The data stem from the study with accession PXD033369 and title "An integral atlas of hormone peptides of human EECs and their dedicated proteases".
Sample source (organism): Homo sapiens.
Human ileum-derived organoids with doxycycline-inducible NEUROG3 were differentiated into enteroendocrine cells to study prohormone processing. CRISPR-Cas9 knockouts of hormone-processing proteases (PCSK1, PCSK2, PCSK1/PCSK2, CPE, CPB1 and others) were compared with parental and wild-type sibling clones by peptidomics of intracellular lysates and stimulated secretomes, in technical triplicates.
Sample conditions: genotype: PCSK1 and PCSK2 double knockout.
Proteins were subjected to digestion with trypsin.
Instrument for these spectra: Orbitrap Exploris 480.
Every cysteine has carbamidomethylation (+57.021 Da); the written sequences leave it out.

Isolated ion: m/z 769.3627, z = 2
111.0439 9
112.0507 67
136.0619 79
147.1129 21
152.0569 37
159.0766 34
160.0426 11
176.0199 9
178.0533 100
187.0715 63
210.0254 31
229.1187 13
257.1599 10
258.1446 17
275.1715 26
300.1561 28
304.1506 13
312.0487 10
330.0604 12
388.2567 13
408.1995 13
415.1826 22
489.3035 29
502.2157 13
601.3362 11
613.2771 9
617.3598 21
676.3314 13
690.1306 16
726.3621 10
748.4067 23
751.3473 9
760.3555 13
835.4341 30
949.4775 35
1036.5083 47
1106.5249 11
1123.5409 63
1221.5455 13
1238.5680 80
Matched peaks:
147.1129 → y1 +K
275.1715 → y2 +Q
388.2567 → y3 +I
489.3035 → y4 +T
617.3598 → y5 +Q
748.4067 → y6 +M
835.4341 → y7 +S
949.4775 → y8 +N
1036.5083 → y9 +S
1123.5409 → y10 +S
1238.5680 → y11 +D
676.3314 → y12 2+ +L
187.0715 → b2 +DA
300.1561 → b3 +L
415.1826 → b4 +D
502.2157 → b5 +S
257.1599 → y2-H2O
258.1446 → y2-NH3
1106.5249 → y10-NH3
1221.5455 → y11-NH3
159.0766 → a2
760.3555 → precursor-H2O 2+
229.1187 → int(LD)
Possible sequences:
  DALDSSNSMQTIQK (very strong)
Mods: none; Elemental formula: C61H104N18O26S; Calculated monoisotopic mass: 1536.7090 Da; Precursor mass error: +1.2 ppm; Backbone bonds with an ion: 12 of 13; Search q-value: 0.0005; Specificity: one end was not made by the enzyme